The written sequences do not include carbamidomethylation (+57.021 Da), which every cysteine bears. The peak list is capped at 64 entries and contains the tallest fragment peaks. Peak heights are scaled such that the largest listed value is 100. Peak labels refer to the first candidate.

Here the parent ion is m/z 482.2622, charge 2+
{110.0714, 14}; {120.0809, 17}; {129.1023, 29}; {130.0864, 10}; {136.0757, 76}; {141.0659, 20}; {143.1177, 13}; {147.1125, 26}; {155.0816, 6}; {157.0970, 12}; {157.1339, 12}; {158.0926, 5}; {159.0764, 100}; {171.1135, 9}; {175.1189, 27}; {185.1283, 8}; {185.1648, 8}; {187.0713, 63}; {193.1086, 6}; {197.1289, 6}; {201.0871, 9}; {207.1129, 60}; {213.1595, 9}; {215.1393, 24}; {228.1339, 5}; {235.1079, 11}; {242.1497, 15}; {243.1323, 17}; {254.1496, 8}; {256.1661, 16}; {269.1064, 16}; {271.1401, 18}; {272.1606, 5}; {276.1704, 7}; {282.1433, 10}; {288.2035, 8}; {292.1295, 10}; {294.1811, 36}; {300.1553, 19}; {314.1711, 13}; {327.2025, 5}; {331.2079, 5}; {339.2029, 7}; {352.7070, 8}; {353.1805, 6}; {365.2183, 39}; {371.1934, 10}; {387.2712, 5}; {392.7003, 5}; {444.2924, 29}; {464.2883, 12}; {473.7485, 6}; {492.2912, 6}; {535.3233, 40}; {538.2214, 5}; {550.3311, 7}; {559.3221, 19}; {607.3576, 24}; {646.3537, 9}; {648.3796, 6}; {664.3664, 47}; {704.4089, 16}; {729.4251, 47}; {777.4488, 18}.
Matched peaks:
| m/z | ion |
|---|---|
| 147.11 | y(1) +K |
| 294.18 | y(2) +F |
| 365.22 | y(3) +A |
| 464.29 | y(4) +V |
| 535.32 | y(5) +A |
| 664.37 | y(6) +E |
| 777.45 | y(7) +L |
| 187.07 | b(2) +DA |
| 300.16 | b(3) +L |
| 129.10 | y(1)-H2O |
| 130.09 | y(1)-NH3 |
| 276.17 | y(2)-H2O |
| 646.35 | y(6)-H2O |
| 282.14 | b(3)-H2O |
| 159.08 | a(2) |
| 272.16 | a(3) |
| 473.75 | parent-NH3²⁺ |
| 242.15 | AVA internal |
| 314.17 | ALE internal |
| 371.19 | EAVA internal |
| 120.08 | imm F |
Ranking:
1) DALEAVAFK - 99%
Modifications: none
Elemental formula: C44H70N10O14
Monoisotopic mass: 962.5073 Da
Source protein: AAA+ ATPase domain-containing protein (CHLRE_16g685450v5, A0A2K3CUR8)
Location: 2680-2688
Species: Chlamydomonas reinhardtii
Neutral mass: 962.510 Da
Order taken from the database: D1-A2

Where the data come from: Species of origin: Chlamydomonas reinhardtii. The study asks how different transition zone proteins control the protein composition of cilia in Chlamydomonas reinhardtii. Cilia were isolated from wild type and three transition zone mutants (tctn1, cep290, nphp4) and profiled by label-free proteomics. Sample conditions: strain: 21gr (CC-1690, mt+); genotype: wild type; material: cilia. The proteins were cleaved with trypsin. Fragmentation by HCD; spectra measured on Q Exactive HF.